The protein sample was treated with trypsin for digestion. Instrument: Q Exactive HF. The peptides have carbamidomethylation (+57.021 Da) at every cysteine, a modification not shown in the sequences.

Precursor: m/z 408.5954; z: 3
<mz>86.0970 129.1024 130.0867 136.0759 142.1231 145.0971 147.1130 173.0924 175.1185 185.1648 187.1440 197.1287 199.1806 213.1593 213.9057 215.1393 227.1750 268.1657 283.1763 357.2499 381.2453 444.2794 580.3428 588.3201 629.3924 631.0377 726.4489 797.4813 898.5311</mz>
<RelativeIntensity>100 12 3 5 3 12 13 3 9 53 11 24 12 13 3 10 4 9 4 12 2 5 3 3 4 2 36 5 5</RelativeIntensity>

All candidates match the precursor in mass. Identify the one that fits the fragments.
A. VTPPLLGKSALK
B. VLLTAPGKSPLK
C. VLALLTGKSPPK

(B)
Compare the matched b and y ions: 1 for A, 8 for B and 2 for C.

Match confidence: confident
What each peak is: immonium L/I at 86.10 | y1-H2O at 129.10 | y1-NH3 at 130.09 | TA-CO internal at 145.10 | y1 at 147.11 | TA internal at 173.09 | a2 at 185.16 | LT-CO internal at 187.14 | LT-H2O internal at 197.13 | LL-CO internal at 199.18 | b2 at 213.16 | LT internal at 215.14 | LL internal at 227.18 | PGK internal at 283.18 | y3 at 357.25 | y4 at 444.28 | PGKSPL internal at 580.34 | y6 at 629.39 | y7 at 726.45 | y8 at 797.48 | y9 at 898.53